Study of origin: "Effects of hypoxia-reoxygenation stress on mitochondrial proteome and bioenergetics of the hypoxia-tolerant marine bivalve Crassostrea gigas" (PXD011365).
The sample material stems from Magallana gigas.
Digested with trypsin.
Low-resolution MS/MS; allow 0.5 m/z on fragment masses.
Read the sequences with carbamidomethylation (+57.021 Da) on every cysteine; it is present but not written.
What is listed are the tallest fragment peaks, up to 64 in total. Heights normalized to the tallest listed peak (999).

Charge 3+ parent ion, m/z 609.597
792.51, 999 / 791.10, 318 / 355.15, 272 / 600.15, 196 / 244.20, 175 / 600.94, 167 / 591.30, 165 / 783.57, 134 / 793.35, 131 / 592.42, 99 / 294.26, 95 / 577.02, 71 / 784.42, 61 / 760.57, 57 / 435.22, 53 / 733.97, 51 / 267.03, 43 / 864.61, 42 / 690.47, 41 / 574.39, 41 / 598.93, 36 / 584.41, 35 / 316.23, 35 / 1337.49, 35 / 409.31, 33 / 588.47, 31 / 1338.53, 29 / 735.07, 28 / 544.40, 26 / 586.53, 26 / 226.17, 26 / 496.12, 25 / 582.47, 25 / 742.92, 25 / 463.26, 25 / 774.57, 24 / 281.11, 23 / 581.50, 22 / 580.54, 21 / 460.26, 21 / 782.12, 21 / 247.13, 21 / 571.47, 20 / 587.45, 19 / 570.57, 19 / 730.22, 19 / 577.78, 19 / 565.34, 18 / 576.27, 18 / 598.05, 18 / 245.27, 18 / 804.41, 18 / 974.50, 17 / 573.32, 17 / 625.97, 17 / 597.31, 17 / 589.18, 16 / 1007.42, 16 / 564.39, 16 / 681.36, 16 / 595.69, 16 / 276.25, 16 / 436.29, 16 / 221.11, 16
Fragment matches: y2 = 244.20, y12++ = 690.47, y13++ = 733.97, y14++ = 791.10, y15++ = 864.61, b2 = 247.13, b14++ = 792.51, y2-H2O = 226.17, b14-H2O++ = 783.57
Top hit: VM(ox)NSEGEMTEKSEDPK
Estimated confidence: high
Other contenders: none in contention
Calculated mass: 1825.7710 Da
Share of listed intensity explained: 43%
Bonds covered: 5 of 15
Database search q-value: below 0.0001